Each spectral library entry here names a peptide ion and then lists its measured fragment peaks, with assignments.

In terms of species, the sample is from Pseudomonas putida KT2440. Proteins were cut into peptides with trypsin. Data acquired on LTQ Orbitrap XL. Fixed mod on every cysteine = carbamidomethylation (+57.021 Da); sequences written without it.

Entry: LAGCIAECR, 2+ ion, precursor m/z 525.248
m/z 86.097 (100) = imm L/I; m/z 865.365 (48) = y7; m/z 535.231 (45) = y4; m/z 157.134 (45) = a2; m/z 185.129 (32) = b2
m/z 648.317 (25) = y5; m/z 129.102 (23); m/z 175.119 (22) = y1; m/z 272.171 (21); m/z 936.405 (19) = y8
m/z 104.053 (16); m/z 311.171 (14); m/z 288.204 (13); m/z 84.082 (9); m/z 763.339 (8)
m/z 218.060 (4) = internal GC; m/z 110.072 (3); m/z 335.148 (3) = y2
Confidence: confident, 99%

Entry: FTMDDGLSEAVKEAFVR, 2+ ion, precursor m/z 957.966
m/z 1135.609 (100) = y10; m/z 175.119 (45) = y1; m/z 834.408 (41) = y15(2+) isotope; m/z 717.375 (40); m/z 136.076 (31)
m/z 833.906 (31) = y15(2+); m/z 749.426 (31) = y6; m/z 1190.636 (26); m/z 948.961 (26) = p-H2O(2+); m/z 653.360 (25) = y12(2+)
m/z 1305.711 (19) = y12; m/z 919.528 (18) = y8; m/z 249.124 (17) = b2; m/z 621.337 (17) = y5; m/z 1048.581 (16) = y9
m/z 221.126 (16) = a2; m/z 1535.781 (16) = y14; m/z 1191.104 (15); m/z 210.024 (15); m/z 296.193 (15)
m/z 710.867 (14) = y13(2+); m/z 492.287 (8) = y4; m/z 603.317 (7) = y5-H2O; m/z 401.129 (7); m/z 1420.739 (7) = y13
m/z 1190.109 (7)
Confidence: confident, 99%